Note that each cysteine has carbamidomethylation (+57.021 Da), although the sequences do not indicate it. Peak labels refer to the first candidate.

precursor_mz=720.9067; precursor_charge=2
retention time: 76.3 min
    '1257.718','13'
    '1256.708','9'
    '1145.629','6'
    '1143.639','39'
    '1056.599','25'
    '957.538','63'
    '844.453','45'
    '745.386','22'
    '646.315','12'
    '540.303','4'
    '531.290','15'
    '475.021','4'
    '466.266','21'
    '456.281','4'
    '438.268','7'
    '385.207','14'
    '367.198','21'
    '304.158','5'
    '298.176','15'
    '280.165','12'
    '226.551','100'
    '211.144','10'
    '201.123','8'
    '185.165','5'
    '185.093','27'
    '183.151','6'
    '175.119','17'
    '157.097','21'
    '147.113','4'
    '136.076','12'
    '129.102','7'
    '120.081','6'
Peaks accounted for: 175.119: y1 +R, 304.158: y2 +E, 531.290: y4 +NI, 646.315: y5 +D, 745.386: y6 +V, 844.453: y7 +V, 957.538: y8 +I, 1056.599: y9 +V, 1143.639: y10 +S, 1256.708: y11 +L, 185.093: b2 +SP, 298.176: b3 +L, 385.207: b4 +S, 280.165: b3-H2O, 367.198: b4-H2O, 466.266: b5-H2O, 157.097: a2, 183.151: int PL-CO, 201.123: int LS, 211.144: int PL, 1257.718: y11 13C
Leading candidate: SPLSVIVVDNIER, 99%
Modified residues: none
Elemental formula: C63H109N17O21
Precursor mass error: +0.3 ppm
Explained intensity: 73%
Bonds covered: 10 of 12
Neutral mass: 1439.799 Da

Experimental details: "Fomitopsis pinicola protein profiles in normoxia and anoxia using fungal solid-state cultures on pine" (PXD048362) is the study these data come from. Sample organism: Fomitopsis pinicola. Proteolytic enzyme: trypsin. What were the spectra measured on? Orbitrap Exploris 480.